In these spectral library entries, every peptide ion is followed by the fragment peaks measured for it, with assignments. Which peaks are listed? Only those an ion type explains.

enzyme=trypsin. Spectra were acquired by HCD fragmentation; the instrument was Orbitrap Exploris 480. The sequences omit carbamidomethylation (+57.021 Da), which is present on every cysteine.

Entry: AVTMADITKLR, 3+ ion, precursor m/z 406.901
816.4929[684] y7|745.4560[269] y6|630.4295[202] y5|524.7936[236] y9 2+|517.3466[227] y4|474.2705[177] y8 2+
416.2968[82] y3|408.7498[232] y7 2+|288.2024[57] y2|244.1651[321] a3|175.1189[232] y1|171.1124[250] b2
143.1177[999] a2|104.0527[569] imm. M
How sure: secure

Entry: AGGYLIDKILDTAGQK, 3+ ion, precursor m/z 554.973
1088.5908[251] y10|973.5711[128] y9|845.4778[294] y8|796.4373[556] y15 2+|767.9285[350] y14 2+|739.4230[122] y13 2+
732.3895[504] y7|657.8829[441] y12 2+|619.3054[418] y6|601.3418[304] y11 2+|544.7955[178] y10 2+|504.2758[260] y5
487.2854[124] y9 2+|332.1934[347] y3|244.1296[146] y5-NH3 2+|186.0870[178] b3|147.1126[428] y1|136.0755[999] imm. Y
130.0864[204] y1-NH3|129.1021[773] y1-H2O|129.0658[410] b2|101.0709[261] a2
How sure: secure

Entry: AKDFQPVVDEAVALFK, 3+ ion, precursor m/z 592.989
991.5402[781] y9|973.5533[187] y9-H2O|892.4763[717] y8|789.4219[332] y14 2+|786.4142[406] b7|777.4602[286] y7
648.4093[341] y6|590.2917[859] b5|577.3821[173] y5|573.2642[329] b5-NH3|478.3057[337] y4|415.1852[197] int(VDEA)
407.2648[218] y3|344.1768[417] b6 2+|294.1817[233] y2|200.1397[197] b2|147.1120[661] y1|130.0860[227] y1-NH3
129.1016[999] y1-H2O|120.0802[940] imm. F|102.0546[604] imm. E|101.0705[299] imm. Q
How sure: secure

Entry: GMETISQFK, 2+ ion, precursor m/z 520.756
852.4457[659] y7|834.4353[260] y7-H2O|723.4029[617] y6|622.3555[317] y5|511.7488[53] p-H2O 2+|509.2713[676] y4
422.2406[94] y3|419.1594[44] b4|405.2133[76] y3-NH3|404.2294[57] y3-H2O|401.1483[78] b4-H2O|318.1121[90] b3
294.1807[263] y2|261.0902[43] int(ME)|233.0955[41] int(ME-CO)|231.0968[45] int(ET)|216.0977[88] int(SQ)|215.1392[52] int(TI)
213.0863[97] int(ET-H2O)|189.0689[551] b2|187.1447[41] int(TI-CO)|161.0741[999] a2|147.1127[182] y1|130.0866[72] y1-NH3
129.1021[286] y1-H2O|120.0806[75] imm. F|104.0527[98] imm. M|102.0548[157] imm. E|101.0709[117] imm. Q
How sure: secure

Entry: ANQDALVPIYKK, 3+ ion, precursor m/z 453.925
860.5597[65] y7|747.4772[94] y6|648.4069[999] y5|613.2943[176] b6|596.2641[104] b6-NH3|585.2990[70] a6
578.8385[50] y10-H2O 2+|551.3544[96] y4|502.3039[105] int(PIYK)|500.2077[162] b5|483.1873[94] b5-NH3|438.2706[229] y3
429.1707[61] b4|412.1440[58] b4-NH3|324.7068[518] y5 2+|315.1288[55] int(QDA)|300.1535[73] int(DAL)|292.1654[215] int(YK)
275.2062[129] y2|244.0928[57] int(QD)|211.1435[134] int(PI)|186.0868[141] b2|185.1280[56] int(AL)|183.1490[121] int(PI-CO)
169.0602[102] b2-NH3|158.0923[54] a2|147.1125[175] y1|136.0753[190] imm. Y|130.0864[79] y1-NH3|129.1020[512] y1-H2O
101.0706[107] imm. Q
How sure: secure